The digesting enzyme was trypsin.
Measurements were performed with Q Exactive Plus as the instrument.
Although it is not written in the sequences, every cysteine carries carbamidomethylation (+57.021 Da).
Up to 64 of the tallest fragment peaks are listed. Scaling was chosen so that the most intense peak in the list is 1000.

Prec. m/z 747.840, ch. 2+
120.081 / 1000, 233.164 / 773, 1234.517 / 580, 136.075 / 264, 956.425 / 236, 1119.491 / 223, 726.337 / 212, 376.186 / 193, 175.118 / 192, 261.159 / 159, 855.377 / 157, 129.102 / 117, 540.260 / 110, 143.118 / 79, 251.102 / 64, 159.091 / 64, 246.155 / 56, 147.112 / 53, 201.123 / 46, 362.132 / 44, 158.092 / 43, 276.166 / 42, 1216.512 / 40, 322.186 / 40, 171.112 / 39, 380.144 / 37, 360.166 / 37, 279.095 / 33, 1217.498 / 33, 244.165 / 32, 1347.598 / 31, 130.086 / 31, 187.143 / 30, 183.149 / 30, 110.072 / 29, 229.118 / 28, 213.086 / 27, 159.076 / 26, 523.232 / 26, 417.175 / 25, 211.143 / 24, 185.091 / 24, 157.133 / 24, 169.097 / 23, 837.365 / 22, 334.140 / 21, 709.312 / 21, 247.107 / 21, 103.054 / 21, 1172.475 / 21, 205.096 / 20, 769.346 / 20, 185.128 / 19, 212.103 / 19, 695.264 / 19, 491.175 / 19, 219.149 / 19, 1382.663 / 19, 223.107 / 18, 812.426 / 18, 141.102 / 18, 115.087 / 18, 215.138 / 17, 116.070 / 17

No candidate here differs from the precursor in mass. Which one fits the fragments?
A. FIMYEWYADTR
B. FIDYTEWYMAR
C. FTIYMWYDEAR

Which one? B, FIDYTEWYMAR. The b and y ion matches total 5 for A, 12 for B and 3 for C.

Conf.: almost certain, 99%
Ions assigned: 120.081 immonium F, 136.075 immonium Y, 158.092 y(1)-NH3, 159.091 immonium W, 175.118 y(1), 201.123 int ID-CO, 229.118 int ID, 233.164 a(2), 246.155 y(2), 251.102 int DY-CO, 261.159 b(2), 279.095 int DY, 360.166 y(3)-NH3, 362.132 int DYT-H2O, 376.186 b(3), 380.144 int DYT, 417.175 int TEW, 523.232 y(4)-NH3, 540.260 y(4), 709.312 y(5)-NH3, 726.337 y(5), 769.346 b(6), 837.365 y(6)-H2O, 855.377 y(6), 956.425 y(7), 1119.491 y(8), 1216.512 y(9)-H2O, 1217.498 y(9)-NH3, 1234.517 y(9), 1347.598 y(10)